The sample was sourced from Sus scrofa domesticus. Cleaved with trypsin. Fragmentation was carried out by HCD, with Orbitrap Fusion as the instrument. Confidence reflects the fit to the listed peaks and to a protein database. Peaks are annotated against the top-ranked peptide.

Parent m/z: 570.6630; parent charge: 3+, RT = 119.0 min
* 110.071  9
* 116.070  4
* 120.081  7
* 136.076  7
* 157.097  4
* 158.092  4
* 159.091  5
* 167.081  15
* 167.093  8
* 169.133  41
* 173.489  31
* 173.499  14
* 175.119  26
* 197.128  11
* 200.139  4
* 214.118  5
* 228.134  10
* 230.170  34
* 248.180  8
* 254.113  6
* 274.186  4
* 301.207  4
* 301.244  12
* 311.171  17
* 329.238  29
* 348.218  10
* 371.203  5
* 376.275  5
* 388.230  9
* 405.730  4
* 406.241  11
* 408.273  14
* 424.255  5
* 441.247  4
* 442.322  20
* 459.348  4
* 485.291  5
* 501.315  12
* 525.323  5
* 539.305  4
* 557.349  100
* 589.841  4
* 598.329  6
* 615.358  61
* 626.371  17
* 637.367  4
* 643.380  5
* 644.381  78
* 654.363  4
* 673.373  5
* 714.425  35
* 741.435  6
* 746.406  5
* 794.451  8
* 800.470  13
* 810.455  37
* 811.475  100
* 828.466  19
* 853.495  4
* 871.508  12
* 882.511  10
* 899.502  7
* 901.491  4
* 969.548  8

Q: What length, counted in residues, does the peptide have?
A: Number of residues: 14.

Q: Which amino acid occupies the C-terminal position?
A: That is arginine (R).

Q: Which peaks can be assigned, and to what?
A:
* 175.119 = y(1)
* 274.186 = y(2)
* 388.230 = y(3)
* 501.315 = y(4)
* 615.358 = y(5)
* 714.425 = y(6)
* 811.475 = y(7)
* 406.241 = y(7)++
* 882.511 = y(8)
* 969.548 = y(9)
* 329.238 = b(1)
* 442.322 = b(2)
* 557.349 = b(3)
* 644.381 = b(4)
* 741.435 = b(5)
* 828.466 = b(6)
* 899.502 = b(7)
* 158.092 = y(1)-NH3
* 371.203 = y(3)-NH3
* 598.329 = y(5)-NH3
* 794.451 = y(7)-NH3
* 626.371 = b(4)-H2O
* 810.455 = b(6)-H2O
* 301.244 = a(1)
* 800.470 = a(6)
* 871.508 = a(7)
* 169.133 = int PV-CO
* 197.128 = int PV
* 200.139 = int NL-CO
* 214.118 = int VN
* 228.134 = int NL
* 311.171 = int PVN
* 424.255 = int PVNL
* 441.247 = int VNLN
* 637.367 = int PVNLNV
* 230.170 = tag ion

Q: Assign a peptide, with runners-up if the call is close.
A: (+229.16)-VLDSPSAPVNLNVR
Certainty: 99%
Close rivals: nothing close

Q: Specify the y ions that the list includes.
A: y1, y2, y3, y4, y5, y6, y7, y8 and y9.